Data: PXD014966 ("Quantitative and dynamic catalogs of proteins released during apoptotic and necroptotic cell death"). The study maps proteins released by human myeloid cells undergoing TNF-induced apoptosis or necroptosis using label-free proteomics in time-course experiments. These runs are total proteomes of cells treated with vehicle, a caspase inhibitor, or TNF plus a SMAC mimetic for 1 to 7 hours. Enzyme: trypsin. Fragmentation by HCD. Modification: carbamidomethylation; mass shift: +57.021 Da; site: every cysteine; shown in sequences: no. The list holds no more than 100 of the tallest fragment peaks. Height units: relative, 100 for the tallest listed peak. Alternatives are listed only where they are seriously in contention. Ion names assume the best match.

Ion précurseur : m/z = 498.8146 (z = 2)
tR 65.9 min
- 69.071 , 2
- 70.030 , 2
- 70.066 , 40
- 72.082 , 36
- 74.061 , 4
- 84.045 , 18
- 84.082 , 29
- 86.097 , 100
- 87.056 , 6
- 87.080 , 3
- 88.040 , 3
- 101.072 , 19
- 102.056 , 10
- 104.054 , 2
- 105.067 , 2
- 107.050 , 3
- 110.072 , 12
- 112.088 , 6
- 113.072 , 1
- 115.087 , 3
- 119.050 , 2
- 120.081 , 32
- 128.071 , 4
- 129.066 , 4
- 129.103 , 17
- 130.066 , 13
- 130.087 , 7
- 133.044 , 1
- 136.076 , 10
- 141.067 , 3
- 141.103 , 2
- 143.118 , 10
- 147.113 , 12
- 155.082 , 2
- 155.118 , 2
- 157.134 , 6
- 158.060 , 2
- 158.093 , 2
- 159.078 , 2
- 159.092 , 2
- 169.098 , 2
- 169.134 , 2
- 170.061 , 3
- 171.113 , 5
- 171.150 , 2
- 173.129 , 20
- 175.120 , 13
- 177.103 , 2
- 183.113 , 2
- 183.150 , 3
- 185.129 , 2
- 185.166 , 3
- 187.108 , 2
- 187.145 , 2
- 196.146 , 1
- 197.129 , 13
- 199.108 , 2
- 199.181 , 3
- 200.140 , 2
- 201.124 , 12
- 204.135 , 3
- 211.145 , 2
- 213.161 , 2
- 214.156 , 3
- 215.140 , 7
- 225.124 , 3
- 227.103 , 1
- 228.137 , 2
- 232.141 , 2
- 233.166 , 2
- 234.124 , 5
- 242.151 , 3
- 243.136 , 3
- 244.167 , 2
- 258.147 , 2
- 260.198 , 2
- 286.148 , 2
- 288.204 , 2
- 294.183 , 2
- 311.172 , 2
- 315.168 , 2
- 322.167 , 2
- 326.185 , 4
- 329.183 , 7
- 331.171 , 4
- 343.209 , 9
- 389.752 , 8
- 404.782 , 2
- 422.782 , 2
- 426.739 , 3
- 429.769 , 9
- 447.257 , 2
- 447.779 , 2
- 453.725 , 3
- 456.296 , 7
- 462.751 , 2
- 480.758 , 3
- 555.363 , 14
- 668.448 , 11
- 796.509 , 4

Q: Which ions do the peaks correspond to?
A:
y1 +R 175.120
y3 +PA 343.209
y4 +L 456.296
y5 +V 555.363
y6 +I 668.448
y7 +Q 796.509
b2 +SL 201.124
b3 +Q 329.183
y1-17 158.093
y3-17 326.185
b2-18 183.113
b3-18 311.172
a2 173.129
internal-PA-28 141.103
internal-PA 169.098
internal-LP-28 183.150
internal-IV-28 185.166
internal-LP 211.145
internal-IV 213.161
internal-LQ-28 214.156
internal-LQ 242.151
imm P 70.066
imm V 72.082
imm Q-17 84.045
imm L/I 86.097
imm Q 101.072
imm R-17 112.088

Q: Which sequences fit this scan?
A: {"SLQIVLPAR": "near certain, 99%"}

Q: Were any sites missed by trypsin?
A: No site was missed.